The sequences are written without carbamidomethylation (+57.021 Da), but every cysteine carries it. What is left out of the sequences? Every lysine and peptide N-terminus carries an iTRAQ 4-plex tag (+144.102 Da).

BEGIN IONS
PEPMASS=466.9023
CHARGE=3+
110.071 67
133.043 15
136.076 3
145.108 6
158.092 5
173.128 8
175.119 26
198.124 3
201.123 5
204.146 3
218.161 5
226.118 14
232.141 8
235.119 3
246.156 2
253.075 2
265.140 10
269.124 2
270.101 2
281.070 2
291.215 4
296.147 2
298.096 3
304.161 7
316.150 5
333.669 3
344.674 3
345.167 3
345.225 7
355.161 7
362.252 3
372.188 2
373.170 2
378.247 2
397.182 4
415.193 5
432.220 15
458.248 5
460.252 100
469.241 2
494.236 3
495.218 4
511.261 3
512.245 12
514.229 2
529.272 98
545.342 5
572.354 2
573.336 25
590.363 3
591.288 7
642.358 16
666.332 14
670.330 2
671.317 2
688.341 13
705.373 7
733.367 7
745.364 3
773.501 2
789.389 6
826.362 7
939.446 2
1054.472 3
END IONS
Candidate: SLDICHPQER (99%)
Calculated mass: 1397.6843 Da
Precursor mass error: +0.5 ppm
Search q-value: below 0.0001
Measured neutral mass: 1397.685 Da
Residues the ladder does not order: none
Ions assigned:
110.071	immonium H
133.043	immonium C(cam)
145.108	tag ion
158.092	y1-NH3+
175.119	y1+
198.124	PQ-CO internal
204.146	a1+
226.118	PQ internal
232.141	b1+
235.119	HP internal
265.140	y4++
270.101	CH-CO internal
298.096	CH internal
304.161	y2+
333.669	y5++
345.225	b2+
355.161	PQE internal
415.193	y3-NH3+
432.220	y3+
460.252	b3+
511.261	y4-H2O+
512.245	y4-NH3+
529.272	y4+
545.342	a4+
573.336	b4+
666.332	y5+
705.373	a5+
733.367	b5+
826.362	y6+
939.446	y7+
1054.472	y8+

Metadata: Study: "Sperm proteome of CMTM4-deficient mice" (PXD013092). Species of origin: Mus musculus. Recorded for this sample: material: sperm; itraq mix: Cmtm4 knockout and wild type. Protein digestion was performed with trypsin. Instrument for these spectra: Q Exactive.